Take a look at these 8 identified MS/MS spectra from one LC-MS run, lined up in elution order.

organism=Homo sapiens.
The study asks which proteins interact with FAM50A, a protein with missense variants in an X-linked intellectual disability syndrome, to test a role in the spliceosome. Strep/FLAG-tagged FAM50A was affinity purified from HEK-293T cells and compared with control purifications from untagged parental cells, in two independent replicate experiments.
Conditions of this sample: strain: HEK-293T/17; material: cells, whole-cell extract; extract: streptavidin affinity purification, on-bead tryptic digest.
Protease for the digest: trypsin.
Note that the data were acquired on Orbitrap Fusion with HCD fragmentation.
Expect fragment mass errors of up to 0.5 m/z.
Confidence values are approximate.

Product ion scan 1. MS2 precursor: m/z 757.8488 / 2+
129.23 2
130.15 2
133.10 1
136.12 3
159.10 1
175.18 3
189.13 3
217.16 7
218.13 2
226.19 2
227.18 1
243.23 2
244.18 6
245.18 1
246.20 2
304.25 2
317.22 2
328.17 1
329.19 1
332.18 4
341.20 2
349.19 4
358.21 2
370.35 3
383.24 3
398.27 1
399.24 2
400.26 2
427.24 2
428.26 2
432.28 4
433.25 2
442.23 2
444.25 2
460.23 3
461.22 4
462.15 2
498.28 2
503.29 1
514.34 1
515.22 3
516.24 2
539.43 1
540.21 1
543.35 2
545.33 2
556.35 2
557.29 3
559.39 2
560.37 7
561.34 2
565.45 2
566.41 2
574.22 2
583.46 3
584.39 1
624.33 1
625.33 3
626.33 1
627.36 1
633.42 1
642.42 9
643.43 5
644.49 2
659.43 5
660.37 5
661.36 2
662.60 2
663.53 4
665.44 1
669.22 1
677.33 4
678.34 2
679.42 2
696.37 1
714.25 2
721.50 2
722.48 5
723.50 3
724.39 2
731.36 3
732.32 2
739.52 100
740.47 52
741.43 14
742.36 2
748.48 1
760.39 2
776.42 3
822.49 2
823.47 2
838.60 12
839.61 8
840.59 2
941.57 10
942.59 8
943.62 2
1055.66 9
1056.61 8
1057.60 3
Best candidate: SEDQNCVPPLQER
P(correct): 0.90
Other contenders: none found
From protein: Protein PRRC2B (PRRC2B, Q5JSZ5)
Position in protein: 721-733
Neutral mass: 1513.683 Da
Explained peaks:
- y_1, 175.18
- a_2, 189.13
- b_2, 217.16
- b_3, 332.18
- y_6 2+, 370.35
- b_4, 460.23
- b_5-NH3, 557.29
- y_5-NH3, 625.33
- y_5-NH3 M+1, 626.33
- y_5, 642.42
- b_6-H2O, 659.43
- b_6, 677.33
- b_6 M+1, 678.34
- y_6-NH3, 722.48
- y_6-NH3 M+1, 723.50
- y_6, 739.52
- y_6 M+1, 740.47
- b_7, 776.42
- y_7, 838.60
- y_7 M+1, 839.61
- y_8, 941.57
- y_9, 1055.66

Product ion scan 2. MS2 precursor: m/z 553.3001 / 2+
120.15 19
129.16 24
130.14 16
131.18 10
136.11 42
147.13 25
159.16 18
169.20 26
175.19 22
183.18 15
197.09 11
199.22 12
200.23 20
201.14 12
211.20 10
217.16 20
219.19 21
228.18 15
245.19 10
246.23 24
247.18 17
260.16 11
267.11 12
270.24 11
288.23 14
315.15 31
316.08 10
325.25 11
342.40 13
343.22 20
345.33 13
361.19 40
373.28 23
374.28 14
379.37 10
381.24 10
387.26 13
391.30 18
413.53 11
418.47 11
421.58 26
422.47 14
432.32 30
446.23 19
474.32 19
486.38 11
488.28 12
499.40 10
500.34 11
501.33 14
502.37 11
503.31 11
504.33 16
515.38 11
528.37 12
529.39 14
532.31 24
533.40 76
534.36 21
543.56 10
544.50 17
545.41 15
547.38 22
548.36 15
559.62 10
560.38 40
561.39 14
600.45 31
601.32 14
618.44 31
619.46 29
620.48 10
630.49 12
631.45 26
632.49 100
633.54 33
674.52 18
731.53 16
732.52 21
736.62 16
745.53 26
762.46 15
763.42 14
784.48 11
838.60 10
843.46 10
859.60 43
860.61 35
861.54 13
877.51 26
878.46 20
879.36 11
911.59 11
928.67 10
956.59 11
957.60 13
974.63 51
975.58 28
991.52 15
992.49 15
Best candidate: MDKEKLDVK
P(correct): 0.99
Other contenders: none found
Monoisotopic mass: 1104.5849 Da
From protein: Zinc finger CW-type PWWP domain protein 2 (ZCWPW2, Q504Y3)
Position in protein: 1-9
Neutral mass: 1104.586 Da
Explained peaks:
- y_1-H2O, 129.16
- y_1, 147.13
- a_2, 219.19
- y_2, 246.23
- y_3, 361.19
- y_4, 474.32
- b_4, 504.33
- precursor-H2O 2+, 544.50
- b_5, 632.49
- b_5 M+1, 633.54
- y_6, 731.53
- b_6, 745.53
- b_7-NH3, 843.46
- y_7, 859.60
- y_8, 974.63
- y_8 M+1, 975.58

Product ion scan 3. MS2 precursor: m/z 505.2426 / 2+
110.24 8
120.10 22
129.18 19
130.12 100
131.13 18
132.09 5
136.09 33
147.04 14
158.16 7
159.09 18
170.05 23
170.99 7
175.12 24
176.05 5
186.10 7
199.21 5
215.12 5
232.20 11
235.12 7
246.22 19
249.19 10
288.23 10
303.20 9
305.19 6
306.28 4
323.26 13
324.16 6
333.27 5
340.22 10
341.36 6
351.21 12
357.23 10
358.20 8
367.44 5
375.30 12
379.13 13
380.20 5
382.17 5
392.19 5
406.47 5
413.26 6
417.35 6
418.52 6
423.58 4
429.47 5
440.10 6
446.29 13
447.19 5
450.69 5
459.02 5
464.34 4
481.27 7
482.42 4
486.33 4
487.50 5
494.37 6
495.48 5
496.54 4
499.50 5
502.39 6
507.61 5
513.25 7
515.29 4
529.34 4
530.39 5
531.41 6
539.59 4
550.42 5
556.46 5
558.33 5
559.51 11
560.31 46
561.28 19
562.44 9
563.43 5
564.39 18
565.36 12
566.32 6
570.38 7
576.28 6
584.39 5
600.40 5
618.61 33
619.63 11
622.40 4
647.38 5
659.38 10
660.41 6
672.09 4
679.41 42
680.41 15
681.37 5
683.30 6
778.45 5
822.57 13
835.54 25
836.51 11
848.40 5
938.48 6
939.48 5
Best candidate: ACGVDFEIR
P(correct): 0.90
Other contenders: none found
From protein: Beta-arrestin-2 (ARRB2, P32121)
Position in protein: 140-148
Neutral mass: 1008.471 Da
Explained peaks:
- imm(F), 120.10
- a_2, 147.04
- b_2 or y_1, 175.12
- b_3, 232.20
- y_2, 288.23
- a_4, 303.20
- y_5 2+, 340.22
- y_3, 417.35
- b_5, 446.29
- b_5 M+1, 447.19
- y_4, 564.39
- y_5, 679.41
- y_5 M+1, 680.41
- y_6, 778.45
- y_7, 835.54
- y_7 M+1, 836.51
- y_8, 938.48
- y_8 M+1, 939.48

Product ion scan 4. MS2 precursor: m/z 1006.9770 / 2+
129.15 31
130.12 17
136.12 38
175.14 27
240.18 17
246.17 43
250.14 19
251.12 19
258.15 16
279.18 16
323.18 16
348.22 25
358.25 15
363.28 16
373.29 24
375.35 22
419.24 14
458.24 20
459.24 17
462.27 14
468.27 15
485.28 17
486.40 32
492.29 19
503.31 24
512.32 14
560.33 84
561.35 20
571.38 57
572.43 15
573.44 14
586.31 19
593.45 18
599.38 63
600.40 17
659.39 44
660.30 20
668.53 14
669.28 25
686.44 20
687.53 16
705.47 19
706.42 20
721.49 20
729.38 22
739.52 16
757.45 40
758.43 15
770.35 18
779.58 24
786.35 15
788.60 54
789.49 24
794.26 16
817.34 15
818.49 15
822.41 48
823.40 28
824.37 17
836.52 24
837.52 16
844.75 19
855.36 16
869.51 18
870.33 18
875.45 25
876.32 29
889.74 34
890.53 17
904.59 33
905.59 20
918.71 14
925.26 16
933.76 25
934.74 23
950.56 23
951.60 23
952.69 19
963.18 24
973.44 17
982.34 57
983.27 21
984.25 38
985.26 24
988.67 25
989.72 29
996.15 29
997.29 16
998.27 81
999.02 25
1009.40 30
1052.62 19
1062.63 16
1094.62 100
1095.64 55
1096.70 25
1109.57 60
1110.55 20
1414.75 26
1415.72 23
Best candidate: KEDLISAFGTDDQTEICK
P(correct): 0.90
Other contenders: none found
From protein: Ribosome maturation protein SBDS (SBDS, Q9Y3A5)
Position in protein: 68-85
Neutral mass: 2011.939 Da
Explained peaks:
- y_1-H2O, 129.15
- b_2-H2O, 240.18
- y_2, 250.14
- b_2, 258.15
- y_3, 363.28
- b_3, 373.29
- a_4, 458.24
- b_4-H2O, 468.27
- b_4, 486.40
- y_4, 492.29
- a_5, 571.38
- y_5, 593.45
- b_5, 599.38
- b_5 M+1, 600.40
- b_6-H2O, 668.53
- b_6, 686.44
- y_6, 721.49
- b_7-H2O, 739.52
- b_7, 757.45
- b_7 M+1, 758.43
- y_7, 836.52
- y_7 M+1, 837.52
- b_8, 904.59
- b_8 M+1, 905.59
- y_8, 951.60
- precursor-H2O 2+, 998.27
- y_9, 1052.62
- b_10, 1062.63
- y_10, 1109.57
- y_10 M+1, 1110.55
- y_13, 1414.75
- y_13 M+1, 1415.72

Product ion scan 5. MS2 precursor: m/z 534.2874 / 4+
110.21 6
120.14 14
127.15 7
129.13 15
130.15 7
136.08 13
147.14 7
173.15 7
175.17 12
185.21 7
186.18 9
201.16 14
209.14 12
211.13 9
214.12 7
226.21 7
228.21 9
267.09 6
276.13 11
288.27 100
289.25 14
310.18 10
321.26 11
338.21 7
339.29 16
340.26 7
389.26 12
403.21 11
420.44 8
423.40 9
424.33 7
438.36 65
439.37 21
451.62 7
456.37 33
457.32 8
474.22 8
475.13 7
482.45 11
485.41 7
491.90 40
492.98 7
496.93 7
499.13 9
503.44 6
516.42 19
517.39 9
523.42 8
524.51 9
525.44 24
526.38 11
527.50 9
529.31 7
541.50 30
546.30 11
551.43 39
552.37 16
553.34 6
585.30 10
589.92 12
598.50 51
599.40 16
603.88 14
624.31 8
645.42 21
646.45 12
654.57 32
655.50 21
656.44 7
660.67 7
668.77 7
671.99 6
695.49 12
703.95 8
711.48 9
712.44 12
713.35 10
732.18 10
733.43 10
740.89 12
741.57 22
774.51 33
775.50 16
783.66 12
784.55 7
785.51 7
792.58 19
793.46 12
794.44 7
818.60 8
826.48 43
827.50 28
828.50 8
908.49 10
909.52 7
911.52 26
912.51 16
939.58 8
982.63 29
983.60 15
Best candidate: KPLVLCGDLNVAHEEIDLR
P(correct): 0.90
Other contenders: none found
From protein: DNA repair nuclease/redox regulator APEX1 (APEX1, P27695)
Position in protein: 203-221
Neutral mass: 2133.120 Da
Explained peaks:
- imm(H), 110.21
- y_1, 175.17
- b_2-NH3, 209.14
- b_2, 226.21
- y_2, 288.27
- b_3-H2O, 321.26
- b_3, 339.29
- y_3, 403.21
- b_4-H2O, 420.44
- b_4, 438.36
- b_4 M+1, 439.37
- y_7 2+, 456.37
- y_8 2+, 491.90
- y_4, 516.42
- a_5, 523.42
- y_9 2+, 541.50
- b_5, 551.43
- b_5 M+1, 552.37
- y_10 2+, 598.50
- y_5, 645.42
- b_6 or y_11 2+, 654.57
- b_13-H2O 2+, 671.99
- b_7, 711.48
- y_12 2+, 712.44
- y_13 2+, 740.89
- y_6, 774.51
- y_6 M+1, 775.50
- y_14 2+, 792.58
- b_8, 826.48
- b_8 M+1, 827.50
- y_7, 911.52
- y_7 M+1, 912.51
- b_9, 939.58
- y_8, 982.63
- y_8 M+1, 983.60

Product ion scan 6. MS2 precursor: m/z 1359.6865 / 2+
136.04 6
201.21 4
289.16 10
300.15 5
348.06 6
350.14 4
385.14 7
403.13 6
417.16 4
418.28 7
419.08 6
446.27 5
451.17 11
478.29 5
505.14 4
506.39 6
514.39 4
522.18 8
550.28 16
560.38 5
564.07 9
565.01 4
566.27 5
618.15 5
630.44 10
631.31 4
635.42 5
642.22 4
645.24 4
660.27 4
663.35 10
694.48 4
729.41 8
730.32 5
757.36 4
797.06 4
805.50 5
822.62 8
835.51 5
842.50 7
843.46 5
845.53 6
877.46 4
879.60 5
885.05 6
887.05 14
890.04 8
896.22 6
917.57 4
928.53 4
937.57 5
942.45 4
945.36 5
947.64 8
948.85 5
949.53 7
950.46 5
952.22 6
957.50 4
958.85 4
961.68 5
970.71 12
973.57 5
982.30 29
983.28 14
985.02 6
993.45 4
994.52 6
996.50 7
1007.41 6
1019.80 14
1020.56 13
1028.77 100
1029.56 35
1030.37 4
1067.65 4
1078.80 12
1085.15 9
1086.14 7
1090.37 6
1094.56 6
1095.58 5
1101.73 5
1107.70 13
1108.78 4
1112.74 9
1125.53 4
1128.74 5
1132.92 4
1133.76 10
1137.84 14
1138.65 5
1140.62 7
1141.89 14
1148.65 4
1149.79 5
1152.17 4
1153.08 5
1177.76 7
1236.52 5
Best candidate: EAVCFIPGEGHTLQEHQIVLVEGGR
P(correct): 0.90
Other contenders: none found
From protein: Small ribosomal subunit protein uS12m (MRPS12, O15235)
Position in protein: 90-114
Neutral mass: 2717.358 Da
Explained peaks:
- b_2, 201.21
- y_3, 289.16
- b_3, 300.15
- b_4-H2O, 385.14
- b_4, 403.13
- y_4, 418.28
- b_5, 550.28
- y_6, 630.44
- y_6 M+1, 631.31
- a_6, 635.42
- b_6, 663.35
- y_7, 729.41
- y_7 M+1, 730.32
- y_8, 842.50
- y_16 2+, 887.05
- b_9-H2O, 928.53
- y_9, 970.71
- y_19-H2O 2+, 1019.80
- y_19 2+, 1028.77
- y_20 2+, 1085.15
- y_10, 1107.70
- y_10 M+1, 1108.78
- b_11, 1140.62

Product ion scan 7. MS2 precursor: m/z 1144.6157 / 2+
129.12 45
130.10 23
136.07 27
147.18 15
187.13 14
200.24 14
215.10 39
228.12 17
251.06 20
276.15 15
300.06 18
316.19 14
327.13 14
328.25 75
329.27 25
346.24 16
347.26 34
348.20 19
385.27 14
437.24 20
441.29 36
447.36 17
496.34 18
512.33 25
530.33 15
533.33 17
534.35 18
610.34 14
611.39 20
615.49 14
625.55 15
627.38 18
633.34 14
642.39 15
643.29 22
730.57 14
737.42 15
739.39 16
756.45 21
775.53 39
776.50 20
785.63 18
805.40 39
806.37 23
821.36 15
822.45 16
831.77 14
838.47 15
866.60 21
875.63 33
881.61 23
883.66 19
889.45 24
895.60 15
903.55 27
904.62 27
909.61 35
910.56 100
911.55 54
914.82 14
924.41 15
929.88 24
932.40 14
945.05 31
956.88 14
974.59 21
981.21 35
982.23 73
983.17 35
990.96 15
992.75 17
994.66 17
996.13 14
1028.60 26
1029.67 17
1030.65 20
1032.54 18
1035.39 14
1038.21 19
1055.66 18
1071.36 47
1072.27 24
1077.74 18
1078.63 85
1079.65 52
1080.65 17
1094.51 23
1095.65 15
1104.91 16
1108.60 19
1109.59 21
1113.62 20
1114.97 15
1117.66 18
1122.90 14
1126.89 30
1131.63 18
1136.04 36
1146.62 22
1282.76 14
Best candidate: DVIIADCGKIEVEKPFAIAKE
P(correct): 0.90
Other contenders: none found
From protein: Peptidyl-prolyl cis-trans isomerase B (PPIB, P23284)
Position in protein: 196-216
Neutral mass: 2287.217 Da
Explained peaks:
- a_2, 187.13
- b_2, 215.10
- y_2, 276.15
- b_3, 328.25
- y_3, 347.26
- b_4, 441.29
- b_5, 512.33
- b_6, 627.38
- y_7, 775.53
- y_7 M+1, 776.50
- y_8, 903.55
- y_18 2+, 981.21
- b_10, 1028.60
- b_10 M+1, 1029.67
- y_9, 1032.54
- b_20 2+, 1071.36
- y_10, 1131.63
- precursor-H2O 2+, 1136.04

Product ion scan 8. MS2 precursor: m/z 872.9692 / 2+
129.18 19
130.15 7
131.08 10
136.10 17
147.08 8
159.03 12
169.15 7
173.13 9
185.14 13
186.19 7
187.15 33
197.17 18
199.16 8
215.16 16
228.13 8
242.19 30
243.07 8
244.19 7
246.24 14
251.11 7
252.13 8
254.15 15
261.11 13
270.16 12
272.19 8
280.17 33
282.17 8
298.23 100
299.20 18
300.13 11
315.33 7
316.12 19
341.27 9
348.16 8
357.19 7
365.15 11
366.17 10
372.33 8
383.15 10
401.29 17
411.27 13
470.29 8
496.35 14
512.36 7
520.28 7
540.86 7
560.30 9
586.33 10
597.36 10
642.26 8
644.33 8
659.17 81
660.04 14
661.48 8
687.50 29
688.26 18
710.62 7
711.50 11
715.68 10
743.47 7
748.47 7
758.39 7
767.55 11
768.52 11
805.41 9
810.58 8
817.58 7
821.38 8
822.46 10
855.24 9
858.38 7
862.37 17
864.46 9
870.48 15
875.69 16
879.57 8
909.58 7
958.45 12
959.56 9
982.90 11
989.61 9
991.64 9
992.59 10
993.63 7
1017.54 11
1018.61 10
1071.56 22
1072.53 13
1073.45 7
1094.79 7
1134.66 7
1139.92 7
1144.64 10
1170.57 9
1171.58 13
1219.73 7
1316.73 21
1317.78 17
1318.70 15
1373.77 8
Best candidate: LTTLPSDFCGLTHLVK
P(correct): 0.90
Other contenders: none found
From protein: Leucine-rich repeat-containing protein 59 (LRRC59, Q96AG4)
Position in protein: 51-66
Neutral mass: 1743.924 Da
Explained peaks:
- y_1-H2O, 129.18
- y_1, 147.08
- a_2, 187.15
- b_2-H2O, 197.17
- b_2, 215.16
- y_2-H2O, 228.13
- y_2, 246.24
- b_3-H2O, 298.23
- b_3, 316.12
- y_3-H2O, 341.27
- a_4, 401.29
- b_4-H2O, 411.27
- y_4, 496.35
- y_5, 597.36
- y_12 2+, 659.17
- y_6, 710.62
- y_13 2+, 715.68
- y_7, 767.55
- y_8, 870.48
- y_9, 1017.54
- y_11, 1219.73
- y_12, 1316.73
- y_12 M+1, 1317.78